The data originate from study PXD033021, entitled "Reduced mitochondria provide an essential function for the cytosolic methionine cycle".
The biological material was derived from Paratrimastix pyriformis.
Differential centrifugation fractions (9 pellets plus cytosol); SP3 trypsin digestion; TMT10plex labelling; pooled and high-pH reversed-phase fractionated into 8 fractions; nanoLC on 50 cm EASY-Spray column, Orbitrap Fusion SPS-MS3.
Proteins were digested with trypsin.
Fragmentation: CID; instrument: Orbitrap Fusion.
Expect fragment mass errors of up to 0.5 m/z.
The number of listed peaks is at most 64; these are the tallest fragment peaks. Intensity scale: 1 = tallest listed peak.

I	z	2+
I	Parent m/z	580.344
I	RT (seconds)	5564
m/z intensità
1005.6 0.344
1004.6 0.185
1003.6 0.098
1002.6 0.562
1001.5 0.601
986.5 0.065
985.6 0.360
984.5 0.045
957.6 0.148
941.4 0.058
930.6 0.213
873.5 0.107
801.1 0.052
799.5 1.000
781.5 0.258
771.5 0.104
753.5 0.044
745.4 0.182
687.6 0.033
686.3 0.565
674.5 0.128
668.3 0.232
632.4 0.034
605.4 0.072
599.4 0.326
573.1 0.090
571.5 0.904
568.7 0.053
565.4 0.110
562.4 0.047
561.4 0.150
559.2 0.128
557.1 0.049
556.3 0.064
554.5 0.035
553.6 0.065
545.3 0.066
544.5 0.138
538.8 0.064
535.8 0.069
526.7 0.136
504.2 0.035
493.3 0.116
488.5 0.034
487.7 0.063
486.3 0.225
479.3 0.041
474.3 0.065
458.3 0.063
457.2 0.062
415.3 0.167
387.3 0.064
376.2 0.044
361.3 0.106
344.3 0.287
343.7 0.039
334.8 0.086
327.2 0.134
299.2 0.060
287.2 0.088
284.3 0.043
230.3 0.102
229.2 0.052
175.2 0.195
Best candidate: [+229.1629]-GQALSLWR, probability 0.99
PTMs: a TMT 6/10/11-plex tag on the N-terminus
Chemical formula: C50[13C]4H87N14[15N]O13
Cleavages seen: 7 of 7
From protein: Phosphatidylethanolamine N-methyltransferase (PAPYR_4904, A0ABQ8UNN4)
Location: 386-393
Observed mass: 1158.673 Da
Peak identities:
- 175.2: y1
- 287.2: b1
- 361.3: y2
- 387.3: a2
- 415.3: b2
- 457.2: y3-NH3
- 458.3: a3
- 474.3: y3
- 486.3: b3
- 561.4: y4
- 562.4: y4 iso1
- 571.5: precursor-H2O++
- 599.4: b4
- 668.3: b5-H2O
- 674.5: y5
- 686.3: b5
- 745.4: y6
- 771.5: a6
- 781.5: b6-H2O
- 799.5: b6
- 873.5: y7
- 957.6: a7
- 985.6: b7
- 986.5: b7 iso1